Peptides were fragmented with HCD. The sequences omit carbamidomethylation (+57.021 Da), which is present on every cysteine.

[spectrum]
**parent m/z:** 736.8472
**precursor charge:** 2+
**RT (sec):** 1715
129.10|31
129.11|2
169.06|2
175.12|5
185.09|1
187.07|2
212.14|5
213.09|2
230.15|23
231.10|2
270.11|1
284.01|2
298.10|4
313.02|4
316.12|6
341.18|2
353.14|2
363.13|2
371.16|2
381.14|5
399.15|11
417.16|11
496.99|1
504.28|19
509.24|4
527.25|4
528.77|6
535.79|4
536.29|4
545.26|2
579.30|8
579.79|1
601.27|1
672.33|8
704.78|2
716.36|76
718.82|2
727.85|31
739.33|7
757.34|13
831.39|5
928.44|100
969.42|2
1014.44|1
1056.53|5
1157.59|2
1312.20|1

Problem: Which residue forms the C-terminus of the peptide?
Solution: Residue: arginine (R).

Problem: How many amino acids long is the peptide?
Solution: The peptide is 13 residues long.

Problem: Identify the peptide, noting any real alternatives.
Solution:
1) EGETKPDPDVTER [0.99]

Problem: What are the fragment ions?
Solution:
m/z 169.06: b2-H2O
m/z 175.12: y1
m/z 185.09: int(PD-CO)
m/z 187.07: b2
m/z 212.14: int(TK-H2O)
m/z 213.09: int(PD)
m/z 230.15: int(TK)
m/z 231.10: int(ET)
m/z 298.10: b3-H2O
m/z 316.12: b3
m/z 341.18: int(KPD)
m/z 399.15: b4-H2O
m/z 417.16: b4
m/z 504.28: y4
m/z 527.25: b5-H2O
m/z 528.77: y9²⁺
m/z 545.26: b5
m/z 579.30: y10²⁺
m/z 672.33: y12²⁺
m/z 716.36: y6
m/z 727.85: precursor-H2O²⁺
m/z 739.33: b7-H2O
m/z 757.34: b7
m/z 831.39: y7
m/z 928.44: y8
m/z 969.42: b9
m/z 1056.53: y9
m/z 1157.59: y10

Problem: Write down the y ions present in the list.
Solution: y1, y4, y6, y7, y8, y9, y10 and y12.